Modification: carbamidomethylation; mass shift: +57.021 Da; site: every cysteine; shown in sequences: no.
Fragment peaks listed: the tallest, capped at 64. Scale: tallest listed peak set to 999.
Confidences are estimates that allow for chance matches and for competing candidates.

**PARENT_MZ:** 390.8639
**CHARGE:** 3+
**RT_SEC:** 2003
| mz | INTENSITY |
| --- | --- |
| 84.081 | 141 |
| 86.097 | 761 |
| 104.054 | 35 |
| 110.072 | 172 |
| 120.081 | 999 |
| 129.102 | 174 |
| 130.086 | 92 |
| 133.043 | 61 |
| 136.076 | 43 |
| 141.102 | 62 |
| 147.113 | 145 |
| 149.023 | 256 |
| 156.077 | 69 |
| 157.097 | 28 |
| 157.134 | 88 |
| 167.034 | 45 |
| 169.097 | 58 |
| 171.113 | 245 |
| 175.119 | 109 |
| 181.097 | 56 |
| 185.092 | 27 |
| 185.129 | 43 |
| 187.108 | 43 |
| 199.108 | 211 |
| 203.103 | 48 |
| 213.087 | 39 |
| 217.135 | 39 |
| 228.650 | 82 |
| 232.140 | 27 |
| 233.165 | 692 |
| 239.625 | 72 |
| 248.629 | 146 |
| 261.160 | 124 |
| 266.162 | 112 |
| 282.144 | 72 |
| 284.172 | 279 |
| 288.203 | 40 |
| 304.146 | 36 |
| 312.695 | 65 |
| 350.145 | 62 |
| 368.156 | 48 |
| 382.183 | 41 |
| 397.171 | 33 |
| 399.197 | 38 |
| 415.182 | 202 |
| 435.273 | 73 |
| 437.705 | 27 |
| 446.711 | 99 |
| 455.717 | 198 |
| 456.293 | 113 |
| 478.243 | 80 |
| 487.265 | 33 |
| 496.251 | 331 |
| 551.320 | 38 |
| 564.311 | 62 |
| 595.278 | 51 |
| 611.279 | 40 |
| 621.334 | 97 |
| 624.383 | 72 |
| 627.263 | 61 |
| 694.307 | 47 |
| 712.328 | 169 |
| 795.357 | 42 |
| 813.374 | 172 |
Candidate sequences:
1. LFPTTDPDHK: 0.99
PTMs: none
Calculated mass: 1169.5717 Da
Precursor error: -1.6 ppm
Explained intensity: 75%
Bonds covered: 8 of 9
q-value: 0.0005
Protein: Uncharacterized protein (F7D13_15245, A0ABX6EKF6)
Measured neutral mass: 1169.570 Da
Ions assigned:
120.081	immonium F
86.097	immonium L/I
233.165	a2
496.251	y4
284.172	y2
171.113	int(PT-CO)
199.108	int(PT)
415.182	int(PTTD)
455.717	y8(2+)
129.102	y1-H2O
110.072	immonium H
813.374	y7
712.328	y6
248.629	y4(2+)
147.113	y1
84.081	immonium K-NH3
261.160	b2
266.162	y2-H2O
446.711	y8-H2O(2+)
130.086	y1-NH3
478.243	y4-H2O
239.625	y4-H2O(2+)
350.145	int(PDH)
627.263	int(PTTDPD)
181.097	int(PT-H2O)
203.103	int(TT)
795.357	y7-H2O
611.279	y5
213.087	int(DP)
399.197	y3
304.146	y8(3+)
185.092	int(DP-CO)

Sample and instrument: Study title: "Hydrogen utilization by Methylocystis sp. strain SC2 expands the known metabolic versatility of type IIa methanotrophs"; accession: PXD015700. The origin of the sample is Methylocystis hydrogenophila. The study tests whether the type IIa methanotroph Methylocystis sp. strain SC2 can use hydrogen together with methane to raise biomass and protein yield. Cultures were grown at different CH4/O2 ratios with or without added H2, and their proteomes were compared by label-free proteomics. The sample: strain: SC2; material: cells. Cleavage enzyme: trypsin. Instrument of acquisition: Q Exactive.